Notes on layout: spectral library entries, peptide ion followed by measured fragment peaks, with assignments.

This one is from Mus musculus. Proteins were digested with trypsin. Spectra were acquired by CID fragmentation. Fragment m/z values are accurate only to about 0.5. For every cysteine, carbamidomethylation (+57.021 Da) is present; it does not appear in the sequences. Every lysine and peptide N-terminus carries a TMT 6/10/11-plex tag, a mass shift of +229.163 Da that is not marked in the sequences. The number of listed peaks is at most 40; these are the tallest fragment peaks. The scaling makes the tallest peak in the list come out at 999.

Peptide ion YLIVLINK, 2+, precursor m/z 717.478
mz=1279.6; i=160
mz=1042.7; i=345
mz=945.5; i=435
mz=929.4; i=273
mz=928.4; i=197; assignment=y6
mz=907.3; i=174
mz=860.6; i=166
mz=833.8; i=195
mz=832.4; i=415
mz=831.3; i=307; assignment=b5
mz=825.5; i=147
mz=816.4; i=510
mz=815.4; i=463; assignment=y5
mz=782.4; i=178
mz=763.5; i=162
mz=711.7; i=230
mz=709.0; i=999
mz=707.0; i=195
mz=705.8; i=354
mz=702.9; i=678
mz=701.3; i=239
mz=700.1; i=433
mz=698.1; i=185
mz=696.8; i=443
mz=691.6; i=336
mz=685.8; i=426
mz=675.3; i=249
mz=674.3; i=158
mz=652.3; i=170
mz=620.3; i=629
mz=619.2; i=737; assignment=b3
mz=604.3; i=259
mz=603.3; i=444; assignment=y3
mz=507.3; i=282
mz=506.2; i=397; assignment=b2
mz=491.3; i=318
mz=490.3; i=536; assignment=y2
mz=393.3; i=370; assignment=b1
mz=376.4; i=310; assignment=y1
mz=230.2; i=163
Estimated confidence: 0.99